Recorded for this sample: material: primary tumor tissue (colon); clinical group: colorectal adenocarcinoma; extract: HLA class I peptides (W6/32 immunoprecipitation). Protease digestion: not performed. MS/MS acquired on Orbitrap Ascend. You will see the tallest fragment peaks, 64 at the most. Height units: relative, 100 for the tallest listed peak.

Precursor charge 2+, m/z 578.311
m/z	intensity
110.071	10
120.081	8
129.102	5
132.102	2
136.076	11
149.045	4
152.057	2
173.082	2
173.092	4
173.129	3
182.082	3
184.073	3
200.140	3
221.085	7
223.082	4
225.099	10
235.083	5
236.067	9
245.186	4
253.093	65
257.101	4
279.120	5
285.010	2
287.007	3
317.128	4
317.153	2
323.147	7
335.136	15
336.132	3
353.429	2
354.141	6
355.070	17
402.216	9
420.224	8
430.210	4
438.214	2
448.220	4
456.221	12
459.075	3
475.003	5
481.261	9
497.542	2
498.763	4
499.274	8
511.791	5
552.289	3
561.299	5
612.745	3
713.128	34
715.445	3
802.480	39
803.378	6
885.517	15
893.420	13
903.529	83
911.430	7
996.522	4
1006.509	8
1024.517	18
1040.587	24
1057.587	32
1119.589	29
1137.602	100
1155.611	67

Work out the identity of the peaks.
{"110.071": "imm H", "132.102": "y1", "225.099": "a2", "235.083": "b2-H2O", "245.186": "y2", "253.093": "b2", "336.132": "b3-H2O", "354.141": "b3", "456.221": "b8++", "511.791": "y9-H2O++", "715.445": "y6", "802.480": "y7", "885.517": "y8-H2O", "893.420": "b8-H2O", "903.529": "y8", "911.430": "b8", "996.522": "a9", "1006.509": "b9-H2O", "1024.517": "b9", "1040.587": "y9", "1155.611": "parent"}

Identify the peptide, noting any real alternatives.
DHTSSRLNLL (99%)

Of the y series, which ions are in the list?
y1, y2, y6, y7, y8 and y9.

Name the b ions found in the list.
b2, b3, b8 and b9.